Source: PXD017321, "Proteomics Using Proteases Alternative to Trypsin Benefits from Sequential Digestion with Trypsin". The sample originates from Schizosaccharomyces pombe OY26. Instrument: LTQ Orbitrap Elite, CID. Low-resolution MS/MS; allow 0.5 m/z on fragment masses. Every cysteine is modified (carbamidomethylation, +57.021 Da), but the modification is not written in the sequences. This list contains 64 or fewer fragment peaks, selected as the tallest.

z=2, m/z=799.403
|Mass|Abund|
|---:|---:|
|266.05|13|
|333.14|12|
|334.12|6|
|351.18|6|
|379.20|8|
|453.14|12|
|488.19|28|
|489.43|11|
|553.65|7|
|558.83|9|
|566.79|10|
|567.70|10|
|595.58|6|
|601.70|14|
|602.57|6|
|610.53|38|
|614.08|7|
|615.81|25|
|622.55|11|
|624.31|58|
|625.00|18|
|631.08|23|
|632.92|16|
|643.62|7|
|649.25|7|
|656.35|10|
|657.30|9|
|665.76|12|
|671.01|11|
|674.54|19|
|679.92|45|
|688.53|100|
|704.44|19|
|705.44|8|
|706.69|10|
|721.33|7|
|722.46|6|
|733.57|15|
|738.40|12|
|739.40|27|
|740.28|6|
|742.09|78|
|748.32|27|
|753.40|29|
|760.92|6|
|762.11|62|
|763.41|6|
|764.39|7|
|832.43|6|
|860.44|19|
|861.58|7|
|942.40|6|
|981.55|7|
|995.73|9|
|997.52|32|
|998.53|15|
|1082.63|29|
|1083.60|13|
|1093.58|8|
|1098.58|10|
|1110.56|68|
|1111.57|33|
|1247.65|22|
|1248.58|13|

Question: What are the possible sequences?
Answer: DANAKRGFHIHQFG
Posterior probability: 99%

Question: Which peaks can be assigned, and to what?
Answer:
* 351.18 = y3
* 488.19 = y4
* 738.40 = y6
* 942.40 = y8
* 1098.58 = y9
* 614.08 = y10^2+
* 742.09 = y13^2+
* 656.35 = b6
* 860.44 = b8
* 997.52 = b9
* 1110.56 = b10
* 1247.65 = b11
* 624.31 = b11^2+
* 688.53 = b12^2+
* 762.11 = b13^2+
* 333.14 = y3-H2O
* 721.33 = y6-NH3
* 1093.58 = b10-NH3
* 832.43 = a8
* 1082.63 = a10
* 861.58 = b8 isotope
* 998.53 = b9 isotope
* 1111.57 = b10 isotope
* 1248.58 = b11 isotope

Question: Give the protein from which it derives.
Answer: Superoxide dismutase [Cu-Zn] (sod1, P28758), residues 39 to 52.